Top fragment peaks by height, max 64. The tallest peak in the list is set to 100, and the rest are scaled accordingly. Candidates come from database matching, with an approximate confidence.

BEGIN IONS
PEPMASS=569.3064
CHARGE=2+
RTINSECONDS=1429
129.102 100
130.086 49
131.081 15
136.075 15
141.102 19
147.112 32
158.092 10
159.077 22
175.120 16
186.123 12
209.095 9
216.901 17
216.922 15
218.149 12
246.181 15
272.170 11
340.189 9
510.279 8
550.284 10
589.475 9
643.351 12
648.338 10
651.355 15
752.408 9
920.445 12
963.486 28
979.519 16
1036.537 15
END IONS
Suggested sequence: TGNTIRYNAK (99%)
PTMs: none | Molecular formula: C48H80N16O16 | Monoisotopic mass: 1136.5938 Da | Intensity explained: 60% | Bond coverage: 6 of 9 | Protein match: Large ribosomal subunit protein eL39 (rpl39, A0A1Q2TTR3) | Location: 31-40 | Precursor neutral mass: 1136.598 Da | Stretches of unproven order: N3-I5, Y7-N8
Explained peaks:
ion	m/z
y1	147.11
y2	218.15
y5	651.36
y8	979.52
y9	1036.54
b2	159.08
b6	643.35
b8	920.45
y1-H2O	129.10
y1-NH3	130.09
a2	131.08
imm Y	136.08

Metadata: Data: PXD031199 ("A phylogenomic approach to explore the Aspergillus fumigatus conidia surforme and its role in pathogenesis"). Experimental condition: material: conidial surface peptides (trypsin shaving); medium: potato dextrose agar. The digesting enzyme was trypsin. MS/MS acquired on Q Exactive HF.